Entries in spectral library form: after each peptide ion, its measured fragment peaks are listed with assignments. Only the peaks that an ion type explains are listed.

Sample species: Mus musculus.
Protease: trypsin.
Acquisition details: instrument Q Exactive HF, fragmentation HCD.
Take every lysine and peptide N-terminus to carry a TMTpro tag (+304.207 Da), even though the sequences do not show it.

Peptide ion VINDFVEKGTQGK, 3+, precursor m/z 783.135
305.215 70 intact tag
376.289 54 a1
404.284 100 b1
451.321 40 y1
508.344 53 y2
517.368 39 b2
631.410 15 b3
636.402 9 y3
737.450 10 y4
746.441 70 b4
777.464 22 b8 2+
794.472 41 y5
801.483 19 y9 2+
893.506 19 b5
972.559 10 y12 2+
992.577 26 b6
1121.618 9 b7
Posterior probability: 99%

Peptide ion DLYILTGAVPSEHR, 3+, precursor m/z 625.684
110.072 4 immonium H
112.087 3 immonium R-NH3
136.076 25 immonium Y
158.093 3 y1-NH3
159.077 5 int(TG)
175.119 27 y1
230.114 5 int(TGA)
312.179 20 y2
313.157 3 y5 2+
420.242 19 b1
528.255 4 y4
533.328 31 b2
608.282 9 y5-NH3
668.398 15 a3
696.392 100 b3
724.377 10 y6
781.479 4 a4
795.413 5 y7
809.476 57 b4
852.436 20 y8
953.483 32 y9
1066.567 17 y10
Posterior probability: 99%

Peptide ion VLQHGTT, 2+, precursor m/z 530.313
101.072 8 immonium Q
110.072 100 immonium H
120.066 2 y1
159.077 4 int(GT)
167.094 2 int(HG-CO)
195.089 17 int(HG)
260.126 4 y3-H2O
266.127 2 int(QH)
296.137 4 int(HGT)
305.215 4 intact tag
376.290 9 a1
383.234 3 b4-NH3 2+
391.748 11 b4 2+
397.185 5 y4-H2O
404.285 33 b1
415.195 10 y4
420.259 10 b5 2+
461.779 2 b6-H2O 2+
470.784 2 b6 2+
489.374 3 a2
517.370 43 b2
521.309 2 prec-H2O 2+
617.434 9 a3
645.429 71 b3
Posterior probability: 95%

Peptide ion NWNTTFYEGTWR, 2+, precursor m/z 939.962
120.081 8 immonium F
136.076 9 immonium Y
159.092 25 immonium W
175.120 49 y1
344.173 27 y2-NH3
419.258 62 b1
502.243 10 y4-NH3
519.269 100 y4
577.344 9 a2
605.340 10 b2
719.381 11 b3
811.377 31 y6
921.477 14 b5
958.447 9 y7
1059.495 15 y8
1160.540 38 y9
1257.553 9 y10-NH3
1274.580 28 y10
1460.658 13 y11
Posterior probability: 99%

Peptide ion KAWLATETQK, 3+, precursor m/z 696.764
159.092 17 immonium W
305.214 62 intact tag
369.262 17 b1 2+
404.781 26 b2 2+
451.321 100 y1
497.821 47 b3 2+
554.364 41 b4 2+
579.380 28 y2
589.882 32 b5 2+
680.429 40 y3
737.519 28 b1
910.519 25 y5
981.556 26 y6
1094.645 18 y7
Posterior probability: 99%

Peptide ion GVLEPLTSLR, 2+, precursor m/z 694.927
175.119 48 y1
271.178 6 y2-NH3
305.215 10 intact tag
362.237 8 b1
459.258 6 y4-NH3
461.306 11 b2
476.285 6 y4
574.391 22 b3
686.421 100 y6
703.431 47 b4
913.569 7 b6
Posterior probability: 99%